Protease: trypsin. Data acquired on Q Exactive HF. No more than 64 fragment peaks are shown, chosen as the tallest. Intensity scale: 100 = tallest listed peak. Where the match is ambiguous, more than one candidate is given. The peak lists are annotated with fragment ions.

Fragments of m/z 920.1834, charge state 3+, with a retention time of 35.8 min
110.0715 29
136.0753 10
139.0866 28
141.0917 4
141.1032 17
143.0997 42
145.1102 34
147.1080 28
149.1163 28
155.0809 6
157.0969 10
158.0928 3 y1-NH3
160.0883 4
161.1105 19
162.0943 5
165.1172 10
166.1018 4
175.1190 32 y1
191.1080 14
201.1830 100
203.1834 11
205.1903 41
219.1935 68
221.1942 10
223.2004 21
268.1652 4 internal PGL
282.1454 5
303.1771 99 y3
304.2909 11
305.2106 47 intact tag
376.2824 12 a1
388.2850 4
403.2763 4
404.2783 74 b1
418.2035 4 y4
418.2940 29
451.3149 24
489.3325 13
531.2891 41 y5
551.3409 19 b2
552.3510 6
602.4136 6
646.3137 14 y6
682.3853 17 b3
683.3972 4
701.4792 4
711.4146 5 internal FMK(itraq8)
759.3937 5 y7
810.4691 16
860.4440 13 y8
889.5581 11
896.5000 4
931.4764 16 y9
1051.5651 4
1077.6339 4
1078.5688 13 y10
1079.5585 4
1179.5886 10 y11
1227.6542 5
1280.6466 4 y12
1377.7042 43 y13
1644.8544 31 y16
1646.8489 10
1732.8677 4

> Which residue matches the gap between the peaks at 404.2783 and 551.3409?
They sit 147.0626 apart, and that matches phenylalanine (F) (residue mass 147.0684).

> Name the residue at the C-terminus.
Arginine, symbol R.

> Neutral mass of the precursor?
M = (m/z − 1.00728) × 3 = 2757.528 Da.

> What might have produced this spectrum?
(itraq8)-VFMK(itraq8)PGLPTTFATLDIDGAR
Confidence in the match: 0.99

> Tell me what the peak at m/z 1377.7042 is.
The ion observed at m/z 1377.7042 is y13. It represents the last 13 residues (PTTFATLDIDGAR), charge 1+.

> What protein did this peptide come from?
Gephyrin (A0A3Q1F7V7), residues 657 to 676; it is shared, with other genes numbering 3.

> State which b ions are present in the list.
b1, b2 and b3.